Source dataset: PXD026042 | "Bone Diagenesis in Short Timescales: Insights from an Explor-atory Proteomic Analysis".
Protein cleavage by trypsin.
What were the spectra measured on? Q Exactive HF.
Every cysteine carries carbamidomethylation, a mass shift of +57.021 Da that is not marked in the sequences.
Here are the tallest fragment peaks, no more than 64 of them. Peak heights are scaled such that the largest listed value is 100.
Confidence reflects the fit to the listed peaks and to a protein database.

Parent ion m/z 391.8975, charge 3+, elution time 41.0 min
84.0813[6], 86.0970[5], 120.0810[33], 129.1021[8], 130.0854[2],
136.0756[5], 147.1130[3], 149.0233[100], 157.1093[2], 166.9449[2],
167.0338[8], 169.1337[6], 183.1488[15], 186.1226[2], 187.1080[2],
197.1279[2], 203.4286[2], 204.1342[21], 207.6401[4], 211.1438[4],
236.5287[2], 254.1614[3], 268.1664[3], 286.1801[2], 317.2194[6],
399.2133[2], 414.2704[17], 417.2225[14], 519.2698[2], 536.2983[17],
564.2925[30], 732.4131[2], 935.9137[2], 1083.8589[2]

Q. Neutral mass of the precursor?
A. Evaluating 3 × (m/z − 1.00728) gives 1172.671 Da.

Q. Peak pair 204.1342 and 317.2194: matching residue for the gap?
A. The step is 113.0852; leucine or isoleucine (L/I) has residue mass 113.0841 and matches it.

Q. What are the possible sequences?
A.
  RPYFPVPIGK, high, 99%

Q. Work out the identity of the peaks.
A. 120.08 is imm F | 564.29 is b4 | 204.13 is y2 | 536.30 is a4 | 414.27 is y4 | 183.15 is internal PI-28 | 417.22 is b3 | 129.10 is y1-18 | 317.22 is y3 | 84.08 is imm K-17 | 169.13 is internal PV-28 | 136.08 is imm Y | 86.10 is imm L/I | 211.14 is internal PI | 207.64 is y4^2+ | 254.16 is b2 | 147.11 is y1 | 268.17 is internal PIG | 197.13 is internal PV | 186.12 is y2-18 | 399.21 is b3-18 | 187.11 is y2-17 | 130.09 is y1-17

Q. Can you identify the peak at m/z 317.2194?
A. What appears at m/z 317.2194 is y3, namely the last 3 residues (IGK), charge 1+.

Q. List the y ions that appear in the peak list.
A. y1, y2, y3 and y4.